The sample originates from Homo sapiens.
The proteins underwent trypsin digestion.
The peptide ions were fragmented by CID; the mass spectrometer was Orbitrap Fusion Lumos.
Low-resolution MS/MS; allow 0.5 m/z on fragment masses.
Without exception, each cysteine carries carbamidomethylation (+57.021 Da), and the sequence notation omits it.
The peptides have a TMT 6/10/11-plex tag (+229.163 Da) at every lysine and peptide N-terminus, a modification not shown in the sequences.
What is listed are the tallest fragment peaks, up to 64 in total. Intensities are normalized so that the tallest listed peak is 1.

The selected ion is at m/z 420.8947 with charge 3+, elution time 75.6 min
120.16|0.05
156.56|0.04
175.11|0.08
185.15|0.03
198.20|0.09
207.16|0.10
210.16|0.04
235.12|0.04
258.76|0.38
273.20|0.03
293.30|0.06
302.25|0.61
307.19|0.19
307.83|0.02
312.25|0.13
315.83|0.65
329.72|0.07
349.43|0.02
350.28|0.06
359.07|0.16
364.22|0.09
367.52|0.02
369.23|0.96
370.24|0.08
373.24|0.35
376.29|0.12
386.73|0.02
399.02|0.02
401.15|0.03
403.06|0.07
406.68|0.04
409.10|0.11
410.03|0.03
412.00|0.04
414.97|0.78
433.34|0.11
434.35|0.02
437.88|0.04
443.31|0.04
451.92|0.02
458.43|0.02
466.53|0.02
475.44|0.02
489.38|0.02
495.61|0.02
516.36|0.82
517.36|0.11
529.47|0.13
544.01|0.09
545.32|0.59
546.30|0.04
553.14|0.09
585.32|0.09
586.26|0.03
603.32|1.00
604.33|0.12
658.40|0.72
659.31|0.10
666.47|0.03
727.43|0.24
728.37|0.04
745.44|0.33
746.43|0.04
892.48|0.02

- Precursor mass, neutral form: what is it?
  1259.662 Da, where the mass equals 3 times (m/z − 1.00728).

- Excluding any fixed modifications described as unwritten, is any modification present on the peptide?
  No, none to report.

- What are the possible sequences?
  EWLSFGHR, 0.90; else EWISFGHR, 0.05

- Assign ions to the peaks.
  y5 603.32 | y3 369.23 | y4 516.36 | p-H2O(3+) 414.97 | b3 658.40 | y5(2+) 302.25 | b2 545.32 | y4(2+) 258.76 | b4(2+) 373.24 | b4 745.44 | b4-H2O 727.43 | y6(2+) or b1 359.07 | y2 312.25 | y5 M+1 604.33 | b3 M+1 659.31 | y5-H2O 585.32 | b4-H2O(2+) 364.22 | b7(2+) 544.01 | y3 M+1 370.24 | y1 175.11 | immonium F 120.16 | b4 M+1 746.43 | b2 M+1 546.30 | b5-H2O(2+) 437.88 | b4-H2O M+1 728.37 | y3(2+) 185.15 | b6(2+) 475.44 | y7(2+) 451.92 | b5 892.48